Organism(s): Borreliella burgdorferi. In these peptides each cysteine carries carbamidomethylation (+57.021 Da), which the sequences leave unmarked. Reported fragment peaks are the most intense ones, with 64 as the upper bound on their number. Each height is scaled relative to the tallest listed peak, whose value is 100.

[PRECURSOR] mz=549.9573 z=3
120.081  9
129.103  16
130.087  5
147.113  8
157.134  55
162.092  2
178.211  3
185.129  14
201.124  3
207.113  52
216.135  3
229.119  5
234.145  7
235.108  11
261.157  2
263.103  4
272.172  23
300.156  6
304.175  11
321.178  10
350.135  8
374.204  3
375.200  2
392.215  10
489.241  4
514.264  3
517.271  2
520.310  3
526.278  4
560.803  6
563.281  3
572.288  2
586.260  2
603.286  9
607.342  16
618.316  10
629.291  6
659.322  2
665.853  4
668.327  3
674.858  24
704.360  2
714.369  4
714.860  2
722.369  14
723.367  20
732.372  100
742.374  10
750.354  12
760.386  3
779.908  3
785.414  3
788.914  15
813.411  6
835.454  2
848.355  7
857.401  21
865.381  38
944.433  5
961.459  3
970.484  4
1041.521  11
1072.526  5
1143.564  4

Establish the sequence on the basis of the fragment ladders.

The precursor m/z of 549.9573 at charge 3+ translates to a neutral mass of 1646.850 Da.

Beginning at water plus a proton (19.018), read the y ions from the C-terminus:
y1 147.113: +128.095 = K
y2 234.145: +87.032 = S
y3 321.178: +87.033 = S
y4 392.215: +71.037 = A
y5 520.310: +128.095 = K
y6 607.342: +87.032 = S
y7 722.369: +115.027 = perhaps D
y8 835.454: +113.085 = L/I
Gap between the last y ion and the whole peptide (MH+): 812.40 = a gap, left open

b ladder from the N-terminus, baseline proton = 1.007:
b2 185.129: +184.122 = a gap that may be A + L/I (this step gives no order)
b3 300.156: +115.027 = D
b(n) 813.411: +513.255 = a gap, left open
b(n) 1041.521: +228.110 = a gap that may be D + L/I, or E + V, or M + P (this step gives no order)

From these steps alone: [184.122]D[513.255]L[115.027]SKASSK. Leu and Ile weigh the same, so both are written L.

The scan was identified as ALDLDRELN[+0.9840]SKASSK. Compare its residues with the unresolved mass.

The gap of 184.122 is AL, calculated 184.121.
The gap of 513.255 is LDRE, calculated 513.255.
The gap of 115.027 is N[+0.9840], calculated 115.027.
The peptide's calculated mass is 1646.848 Da.

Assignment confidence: 99%
Identified fragments: y(13)++ at 732.372 | a(2)+ at 157.134 | y(12)++ at 674.858 | y(13)-H2O++ at 723.367 | y(1)-H2O+ at 129.103 | y(6)+ at 607.342 | y(14)++ at 788.914 | b(2)+ at 185.129 | y(7)+ at 722.369 | b(9)+ at 1041.521 | y(6)++ at 304.175 | b(14)-H2O++ at 742.374 | y(3)+ at 321.178 | y(4)+ at 392.215 | y(11)++ at 618.316 | y(1)+ at 147.113 | y(2)+ at 234.145 | b(3)+ at 300.156 | b(7)+ at 813.411 | y(10)++ at 560.803 | LD internal at 229.119 | y(1)-NH3+ at 130.087 | y(12)-H2O++ at 665.853 | y(14)+++ at 526.278 | y(5)+ at 520.310 | a(7)+ at 785.414 | LD-CO internal at 201.124 | y(14)-H2O++ at 779.908 | y(2)-H2O+ at 216.135 | LDRE internal at 514.264 | y(4)-H2O+ at 374.204 | y(8)+ at 835.454 | y(7)-H2O+ at 704.360